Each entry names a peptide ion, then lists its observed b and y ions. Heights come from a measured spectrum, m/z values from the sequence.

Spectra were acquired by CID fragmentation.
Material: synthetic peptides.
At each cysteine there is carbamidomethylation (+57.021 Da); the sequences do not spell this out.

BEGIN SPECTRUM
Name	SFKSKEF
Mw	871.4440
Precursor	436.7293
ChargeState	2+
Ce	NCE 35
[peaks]
  (638.351) 1000 = y5
  (510.256) 490 = y4
  (354.190) 460 = b6 2+
  (363.203) 330 = b3
  (166.086) 290 = y1
  (393.213) 250 = y6 2+
  (319.679) 230 = y5 2+
  (707.372) 230 = b6
  (235.108) 220 = b2
  (578.330) 130 = b5
  (295.129) 60 = y2
  (450.235) 50 = b4
  (289.668) 40 = b5 2+
  (423.224) 40 = y3
  (255.632) 10 = y4 2+
END SPECTRUM

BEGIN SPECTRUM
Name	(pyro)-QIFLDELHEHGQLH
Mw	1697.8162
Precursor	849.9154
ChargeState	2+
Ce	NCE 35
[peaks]
  (1543.754) 1000 = b13
  (715.839) 940 = b12 2+
  (1108.531) 590 = b9
  (591.300) 530 = y5
  (772.381) 520 = b13 2+
  (1245.590) 490 = b10
  (454.241) 430 = y4
  (970.485) 430 = y8
  (720.342) 400 = y6
  (1430.670) 370 = b12
  (979.488) 360 = b8
  (737.857) 350 = y12 2+
  (550.268) 340 = y9 2+
  (729.345) 310 = b6
  (857.401) 300 = y7
  (1214.555) 300 = y10
  (1099.528) 290 = y9
  (600.303) 260 = b5
  (664.323) 240 = y11 2+
  (607.781) 220 = y10 2+
  (485.276) 210 = b4
  (372.192) 190 = b3
  (1302.611) 160 = b11
  (651.809) 90 = b11 2+
  (269.161) 80 = y2
  (397.219) 70 = y3
  (429.204) 60 = y7 2+
  (623.299) 60 = b10 2+
  (794.399) 60 = y13 2+
  (1327.639) 50 = y11
  (554.769) 40 = b9 2+
  (490.248) 30 = b8 2+
END SPECTRUM

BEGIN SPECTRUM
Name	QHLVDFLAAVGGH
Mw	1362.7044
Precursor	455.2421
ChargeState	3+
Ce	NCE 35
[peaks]
  (547.803) 1000 = b10 2+
  (440.225) 770 = y5
  (427.232) 710 = b7 2+
  (511.262) 590 = y6
  (498.269) 560 = b9 2+
  (369.188) 510 = y4
  (270.120) 500 = y3
  (462.751) 330 = b8 2+
  (576.314) 180 = b11 2+
  (370.690) 160 = b6 2+
  (740.373) 130 = b6
  (256.135) 120 = y6 2+
  (853.457) 120 = b7
  (156.077) 70 = y1
  (213.098) 60 = y2
  (443.725) 60 = y9 2+
  (220.616) 50 = y5 2+
  (312.677) 50 = y7 2+
  (995.531) 50 = b9
  (624.346) 40 = y7
  (386.211) 30 = y8 2+
  (924.494) 30 = b8
  (185.098) 20 = y4 2+
  (549.801) 20 = y11 2+
  (593.304) 20 = b5
  (379.209) 10 = b3
  (478.277) 10 = b4
  (493.259) 10 = y10 2+
  (771.415) 10 = y8
END SPECTRUM

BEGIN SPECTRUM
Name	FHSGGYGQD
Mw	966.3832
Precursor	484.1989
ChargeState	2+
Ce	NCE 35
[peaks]
  (417.680) 1000 = b8 2+
  (649.273) 398 = b6
  (834.353) 241 = b8
  (706.294) 169 = b7
  (285.135) 145 = b2
  (243.608) 72 = b5 2+
  (319.125) 72 = y3
  (353.651) 48 = b7 2+
  (539.210) 48 = y5
  (683.263) 48 = y7
  (262.103) 36 = y2
  (372.167) 36 = b3
  (410.665) 24 = y8 2+
  (429.188) 24 = b4
END SPECTRUM

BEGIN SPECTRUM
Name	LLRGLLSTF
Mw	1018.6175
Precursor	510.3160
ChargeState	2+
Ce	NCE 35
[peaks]
  (666.466) 1000 = b6
  (753.498) 638 = b7
  (854.546) 575 = b8
  (267.134) 340 = y2
  (427.777) 340 = b8 2+
  (354.166) 319 = y3
  (553.382) 298 = b5
  (397.232) 213 = y7 2+
  (166.086) 170 = y1
  (277.195) 170 = b5 2+
  (383.277) 170 = b3
  (453.774) 170 = y8 2+
  (467.250) 170 = y4
  (793.457) 170 = y7
  (637.356) 64 = y6
  (220.653) 43 = b4 2+
  (227.175) 21 = b2
  (440.298) 21 = b4
END SPECTRUM

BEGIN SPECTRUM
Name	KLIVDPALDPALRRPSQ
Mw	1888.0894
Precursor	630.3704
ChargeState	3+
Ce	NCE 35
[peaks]
  (462.772) 1000 = y8 2+
  (660.873) 620 = y12 2+
  (881.005) 480 = y16 2+
  (824.462) 470 = y15 2+
  (965.567) 360 = b9
  (767.920) 270 = y14 2+
  (718.386) 130 = y13 2+
  (454.339) 120 = b4
  (569.366) 100 = b5
  (872.017) 50 = b16 2+
  (612.346) 30 = y11 2+
  (924.537) 30 = y8
  (242.186) 20 = b2
  (355.270) 20 = b3
END SPECTRUM

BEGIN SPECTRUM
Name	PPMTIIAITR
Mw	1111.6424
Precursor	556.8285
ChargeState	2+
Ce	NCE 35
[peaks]
  (508.302) 1000 = y9 2+
  (787.504) 650 = y7
  (573.372) 450 = y5
  (1015.597) 440 = y9
  (918.544) 300 = y8
  (460.288) 290 = y4
  (686.456) 290 = y6
  (540.285) 240 = b5
  (653.369) 150 = b6
  (427.201) 130 = b4
  (724.406) 110 = b7
  (837.490) 110 = b8
  (389.251) 100 = y3
  (326.153) 70 = b3
  (175.119) 60 = y1
  (276.167) 60 = y2
  (459.776) 40 = y8 2+
  (938.538) 40 = b9
  (195.113) 30 = b2
  (287.190) 20 = y5 2+
  (343.732) 20 = y6 2+
  (394.255) 20 = y7 2+
END SPECTRUM

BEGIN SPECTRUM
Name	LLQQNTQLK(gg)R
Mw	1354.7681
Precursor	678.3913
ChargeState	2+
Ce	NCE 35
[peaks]
  (621.849) 1000 = y9 2+
  (565.307) 570 = y8 2+
  (1001.549) 560 = y7
  (873.490) 540 = y6
  (759.447) 420 = y5
  (530.341) 410 = y3
  (417.257) 390 = y2
  (1181.664) 290 = b9
  (658.399) 280 = y4
  (597.336) 150 = b5
  (355.234) 130 = b3
  (483.293) 110 = b4
  (939.526) 80 = b8
  (1129.607) 80 = y8
  (591.336) 70 = b9 2+
  (826.442) 70 = b7
  (437.249) 60 = y6 2+
  (698.383) 60 = b6
  (227.175) 50 = b2
  (501.278) 20 = y7 2+
END SPECTRUM

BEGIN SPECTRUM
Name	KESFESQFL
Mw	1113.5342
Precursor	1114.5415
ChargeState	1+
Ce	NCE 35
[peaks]
  (983.447) 1000 = b8
  (836.378) 500 = b7
  (621.288) 240 = b5
  (708.320) 230 = b6
  (492.245) 70 = b4
  (770.372) 40 = y6
  (345.177) 30 = b3
  (857.404) 30 = y7
  (986.447) 30 = y8
  (494.261) 10 = y4
  (623.304) 10 = y5
END SPECTRUM

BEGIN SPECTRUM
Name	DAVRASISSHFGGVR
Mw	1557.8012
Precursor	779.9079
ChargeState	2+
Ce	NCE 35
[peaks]
  (722.394) 1000 = y14 2+
  (1117.575) 160 = y11
  (643.318) 117 = b13 2+
  (713.394) 117 = b7
  (846.422) 96 = y8
  (1046.538) 85 = y10
  (692.852) 74 = b14 2+
  (759.390) 74 = y7
  (442.241) 53 = b4
  (586.296) 53 = b11 2+
  (672.358) 53 = y6
  (1024.517) 53 = b10
  (959.506) 43 = y9
  (1384.697) 43 = b14
  (512.762) 32 = b10 2+
  (535.299) 32 = y5
  (614.807) 32 = b12 2+
  (637.342) 32 = y12 2+
  (686.876) 32 = y13 2+
  (887.458) 32 = b9
  (388.230) 21 = y4
  (513.278) 21 = b5
  (600.310) 21 = b6
  (800.426) 21 = b8
  (1171.585) 21 = b11
  (559.291) 11 = y11 2+
END SPECTRUM

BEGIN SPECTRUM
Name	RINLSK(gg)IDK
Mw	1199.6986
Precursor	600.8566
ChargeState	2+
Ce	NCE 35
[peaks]
  (1054.600) 1000 = b8
  (939.573) 900 = b7
  (826.489) 510 = b6
  (262.140) 410 = y2
  (584.352) 400 = b5
  (497.319) 380 = b4
  (375.224) 220 = y3
  (527.804) 190 = b8 2+
  (470.290) 160 = b7 2+
  (704.394) 150 = y5
  (384.235) 90 = b3
  (617.362) 90 = y4
  (931.521) 70 = y7
  (1044.605) 60 = y8
  (413.748) 50 = b6 2+
  (817.478) 50 = y6
  (270.192) 40 = b2
  (522.806) 20 = y8 2+
  (352.701) 10 = y5 2+
  (409.243) 10 = y6 2+
END SPECTRUM

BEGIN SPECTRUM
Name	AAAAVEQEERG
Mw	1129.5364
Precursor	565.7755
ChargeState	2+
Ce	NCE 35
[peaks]
  (528.259) 1000 = b10 2+
  (747.327) 740 = y6
  (846.395) 330 = y7
  (494.738) 320 = y9 2+
  (384.224) 300 = b5
  (618.284) 220 = y5
  (285.156) 210 = b4
  (490.226) 160 = y4
  (513.267) 140 = b6
  (917.432) 140 = y8
  (361.183) 110 = y3
  (641.325) 100 = b7
  (899.411) 100 = b9
  (214.119) 90 = b3
  (770.368) 90 = b8
  (232.140) 80 = y2
  (988.469) 50 = y9
  (423.701) 40 = y7 2+
  (459.220) 40 = y8 2+
  (530.257) 40 = y10 2+
END SPECTRUM

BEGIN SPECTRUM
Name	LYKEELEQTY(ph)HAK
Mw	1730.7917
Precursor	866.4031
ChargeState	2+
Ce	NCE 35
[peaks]
  (809.861) 1000 = y12 2+
  (728.329) 890 = y11 2+
  (793.350) 680 = b12 2+
  (1069.471) 650 = y8
  (776.419) 620 = b6
  (956.387) 600 = y7
  (699.286) 530 = y5
  (905.461) 530 = b7
  (1327.557) 500 = y10
  (534.292) 490 = b4
  (663.335) 380 = b5
  (757.832) 360 = b11 2+
  (1198.514) 300 = y9
  (355.209) 290 = y3
  (598.238) 290 = y4
  (664.282) 240 = y10 2+
  (827.345) 230 = y6
  (535.239) 190 = y8 2+
  (1033.520) 190 = b8
  (1514.656) 190 = b11
  (1134.568) 170 = b9
  (1377.597) 160 = b10
  (599.761) 150 = y9 2+
  (1585.693) 130 = b12
  (405.250) 120 = b3
  (689.302) 100 = b10 2+
  (567.787) 90 = b9 2+
  (277.155) 80 = b2
  (478.697) 60 = y7 2+
  (1455.652) 60 = y11
  (414.176) 50 = y6 2+
END SPECTRUM

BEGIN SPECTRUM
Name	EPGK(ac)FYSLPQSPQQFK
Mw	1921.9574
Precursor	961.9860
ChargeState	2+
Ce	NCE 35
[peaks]
  (647.351) 1000 = y5
  (1159.611) 880 = y10
  (734.383) 820 = y6
  (1322.674) 560 = y11
  (1072.579) 480 = y9
  (1469.742) 370 = y12
  (735.375) 340 = y12 2+
  (815.399) 330 = b14 2+
  (848.938) 90 = y14 2+
  (422.240) 70 = y3
  (764.361) 70 = b6
  (862.442) 60 = y7
  (897.465) 60 = y15 2+
  (1276.621) 60 = b11
  (851.393) 50 = b7
  (601.298) 40 = b5
  (1189.589) 40 = b10
  (294.181) 30 = y2
  (550.298) 30 = y4
  (454.230) 20 = b4
  (820.428) 20 = y13 2+
  (888.933) 20 = b15 2+
  (1629.791) 20 = b14
  (284.124) 10 = b3
  (1501.732) 10 = b13
END SPECTRUM